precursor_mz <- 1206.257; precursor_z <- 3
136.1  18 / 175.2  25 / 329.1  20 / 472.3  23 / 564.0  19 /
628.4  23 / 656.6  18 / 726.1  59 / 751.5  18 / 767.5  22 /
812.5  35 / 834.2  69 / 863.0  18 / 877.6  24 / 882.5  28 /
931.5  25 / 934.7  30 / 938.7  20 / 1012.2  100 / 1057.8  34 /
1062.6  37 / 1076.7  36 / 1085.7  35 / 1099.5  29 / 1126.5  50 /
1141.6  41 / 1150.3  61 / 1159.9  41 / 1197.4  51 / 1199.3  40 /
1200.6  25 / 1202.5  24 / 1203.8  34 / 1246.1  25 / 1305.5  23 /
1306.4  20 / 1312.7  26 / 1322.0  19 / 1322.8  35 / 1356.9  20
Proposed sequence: VSTSAFGSSNSSFSTFPTASPGSLGEPFPANKPSLR
Certainty: 90%
Elemental formula: C160H242N42O54; Calculated monoisotopic mass: 3615.7482 Da; Matched intensity: 38%; Bonds covered: 10 of 35; From protein: Germinal-center associated nuclear protein (Mcm3ap, Q9WUU9); Position in protein: 231-266; Precursor neutral mass: 3615.749 Da
Peak annotations:
136.1  18 = ? / 175.2  25 = y1 / 329.1  20 = ? / 472.3  23 = y4 / 564.0  19 = y10++ /
628.4  23 = y11++ / 656.6  18 = ? / 726.1  59 = ? / 751.5  18 = ? / 767.5  22 = y7-H2O /
812.5  35 = ? / 834.2  69 = y16++ / 863.0  18 = ? / 877.6  24 = y17++ / 882.5  28 = y8 /
931.5  25 = ? / 934.7  30 = ? / 938.7  20 = ? / 1012.2  100 = y20++ / 1057.8  34 = ? /
1062.6  37 = ? / 1076.7  36 = ? / 1085.7  35 = y21++ / 1099.5  29 = ? / 1126.5  50 = y10 /
1141.6  41 = ? / 1150.3  61 = ? / 1159.9  41 = ? / 1197.4  51 = ? / 1199.3  40 = ? /
1200.6  25 = p-H2O+++ / 1202.5  24 = ? / 1203.8  34 = ? / 1246.1  25 = b26++ / 1305.5  23 = ? /
1306.4  20 = ? / 1312.7  26 = y12 / 1322.0  19 = ? / 1322.8  35 = ? / 1356.9  20 = ?

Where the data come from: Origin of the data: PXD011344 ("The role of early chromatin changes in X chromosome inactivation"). The analysed material came from Mus musculus. Recorded for this sample: strain: TX1072 female embryonic stem cell line or derived clone; material: embryonic stem cell nuclear extract; extract: anti-FLAG immunoprecipitation, on-bead digest. Proteolysis was carried out with trypsin. These are HCD spectra acquired on Orbitrap Fusion. Fragment m/z values are accurate only to about 0.5.